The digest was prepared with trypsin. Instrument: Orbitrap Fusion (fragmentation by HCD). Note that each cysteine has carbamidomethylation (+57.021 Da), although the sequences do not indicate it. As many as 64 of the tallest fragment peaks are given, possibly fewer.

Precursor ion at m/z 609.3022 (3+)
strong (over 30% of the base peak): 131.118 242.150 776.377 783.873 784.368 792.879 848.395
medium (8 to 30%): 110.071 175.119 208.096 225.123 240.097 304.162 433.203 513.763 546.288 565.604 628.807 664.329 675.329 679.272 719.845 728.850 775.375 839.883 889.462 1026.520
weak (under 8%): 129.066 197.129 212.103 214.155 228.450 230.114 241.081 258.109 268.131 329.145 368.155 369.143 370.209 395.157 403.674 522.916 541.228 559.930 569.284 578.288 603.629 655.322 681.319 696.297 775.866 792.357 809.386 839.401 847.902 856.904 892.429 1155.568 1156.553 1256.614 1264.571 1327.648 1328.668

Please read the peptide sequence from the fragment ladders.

The neutral mass is 1824.885 Da for the 3+ precursor at m/z 609.3022.

y ladder as read from the C-terminus, with water plus a proton (19.018) as the base:
y1 175.119: +156.101 = R
y2 304.162: +129.043 = E
y3 433.203: +129.041 = E
y4 546.288: +113.085 = L/I
y5 675.329: +129.041 = E
y6 776.377: +101.048 = T
y7 889.462: +113.085 = L/I
y8 1026.520: +137.058 = H
y9 1155.568: +129.048 = E
y10 1256.614: +101.046 = T
y11 1327.648: +71.034 = A
From the final y ion to the whole peptide (MH+): 498.24 = an open gap

b ions read from the N-terminal end; the starting point is a proton (1.007):
b2 242.150: +241.143 = a gap, perhaps L/I + Q
b3 370.209: +128.059 = Q

From b 370.209, y 1327.648 and the neutral mass: 129.04 = E

From these steps alone: <241.143>QEATEHLTELEER. L = Leu or Ile.

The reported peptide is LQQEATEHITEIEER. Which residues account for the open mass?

Gap 241.143 -> LQ (241.143)
Whole peptide: calculated 1824.885 Da, measured 1824.885.

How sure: firm
Peak assignments: 110.071 imm. H, 175.119 y1, 214.155 a2, 225.123 b2-NH3, 230.114 internal-QE-CO, 240.097 internal-QE-H2O, 242.150 b2, 258.109 internal-QE, 304.162 y2, 329.145 internal-QEA, 368.155 internal-TEH, 370.209 b3, 433.203 y3, 513.763 y8++, 546.288 y4, 569.284 y9-H2O++, 578.288 y9++, 603.629 precursor-NH3+++, 628.807 y10++, 655.322 y11-H2O++, 664.329 y11++, 675.329 y5, 719.845 y12-H2O++, 728.850 y12++, 776.377 y6, 783.873 y13-H2O++, 784.368 y13-NH3++, 792.879 y13++, 847.902 y14-H2O++, 848.395 y14-NH3++, 856.904 y14++, 889.462 y7, 1026.520 y8, 1155.568 y9, 1256.614 y10, 1327.648 y11